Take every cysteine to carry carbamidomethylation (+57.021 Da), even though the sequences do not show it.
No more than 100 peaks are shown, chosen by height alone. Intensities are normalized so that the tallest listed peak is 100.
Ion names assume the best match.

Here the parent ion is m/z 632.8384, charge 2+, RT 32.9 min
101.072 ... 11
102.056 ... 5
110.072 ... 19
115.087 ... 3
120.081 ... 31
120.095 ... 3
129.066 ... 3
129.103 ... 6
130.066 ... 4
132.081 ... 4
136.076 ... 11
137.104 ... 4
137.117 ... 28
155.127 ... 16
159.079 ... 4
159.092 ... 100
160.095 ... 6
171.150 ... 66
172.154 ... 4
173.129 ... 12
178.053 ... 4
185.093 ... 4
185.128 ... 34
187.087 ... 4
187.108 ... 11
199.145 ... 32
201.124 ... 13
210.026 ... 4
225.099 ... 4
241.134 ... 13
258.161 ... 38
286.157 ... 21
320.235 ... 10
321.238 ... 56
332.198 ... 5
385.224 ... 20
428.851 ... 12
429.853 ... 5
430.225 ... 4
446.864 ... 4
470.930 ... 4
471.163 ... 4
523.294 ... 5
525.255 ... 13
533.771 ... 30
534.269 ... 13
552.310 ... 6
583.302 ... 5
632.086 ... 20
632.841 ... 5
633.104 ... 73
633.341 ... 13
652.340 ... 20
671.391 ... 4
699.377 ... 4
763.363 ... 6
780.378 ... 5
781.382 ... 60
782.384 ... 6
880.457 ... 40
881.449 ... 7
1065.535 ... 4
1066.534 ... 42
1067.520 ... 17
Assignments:
y1 +R[+10.0083] 185.128
y2 +K[+8.0142] 321.238
y4 +SD 523.294
y5 +E 652.340
y6 +E 781.382
y7 +V 880.457
y8 +W 1066.534
y8(2+) 533.771
y9(2+) +V 583.302
b2 +VV 199.145
b3 +W 385.224
y8-NH3(2+) 525.255
a2 171.150
precursor(2+) 632.841
internal-VW-CO 258.161
internal-VW 286.157
imm E 102.056
imm W 159.092
imm W isotope 160.095
a2 isotope 172.154
y8(2+) isotope 534.269
y6 isotope 782.384
Sequence: VVWVEESDK[+8.0142]R[+10.0083]
Confidence: firm, 99%
Molecular formula: C43[13C]12H87N9[15N]6O18
Mass error: +3.5 ppm
Matched intensity: 59%
Bonds covered: 8 of 9
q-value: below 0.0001
From protein: ATP-dependent RNA helicase DDX3X (DDX3X, O00571)
Location: 419-428

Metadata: Sample details: organism: Homo sapiens; hepatitis C virus; strain: Huh7.5; material: cell lysate streptavidin pull-down; extract: biotinylated proteins, streptavidin enrichment, in-gel trypsin digest. Peptides were generated by digestion with trypsin. Instrument = Q Exactive; fragmentation = HCD.